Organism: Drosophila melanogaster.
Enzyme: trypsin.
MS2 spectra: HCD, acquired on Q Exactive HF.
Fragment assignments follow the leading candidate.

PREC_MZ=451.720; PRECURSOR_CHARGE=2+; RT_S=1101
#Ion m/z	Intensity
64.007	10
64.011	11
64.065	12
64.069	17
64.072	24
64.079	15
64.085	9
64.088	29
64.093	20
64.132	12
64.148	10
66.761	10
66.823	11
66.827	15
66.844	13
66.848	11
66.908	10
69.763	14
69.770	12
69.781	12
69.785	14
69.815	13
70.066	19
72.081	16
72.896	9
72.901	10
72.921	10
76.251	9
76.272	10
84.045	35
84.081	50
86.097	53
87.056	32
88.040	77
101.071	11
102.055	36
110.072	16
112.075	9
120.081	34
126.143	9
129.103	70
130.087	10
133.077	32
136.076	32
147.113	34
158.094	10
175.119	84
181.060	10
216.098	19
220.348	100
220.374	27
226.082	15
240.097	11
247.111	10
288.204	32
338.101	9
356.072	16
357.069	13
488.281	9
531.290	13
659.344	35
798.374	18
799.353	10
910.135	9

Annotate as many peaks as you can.
y1 = 175.119 | y2 = 288.204 | y4 = 531.290 | y5 = 659.344 | y1-NH3 = 158.094 | b2-H2O = 226.082 | a1 = 87.056 | a2 = 216.098 | E-H2O immonium = 84.045 | L/I immonium = 86.097 | Q immonium = 101.071 | E immonium = 102.055

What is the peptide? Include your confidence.
NEQNEIR (confidence 90%)

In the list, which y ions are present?
y1, y2, y4 and y5.

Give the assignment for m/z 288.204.
m/z 288.204 is assigned as y2, that is, the last 2 residues (IR), charge 1+.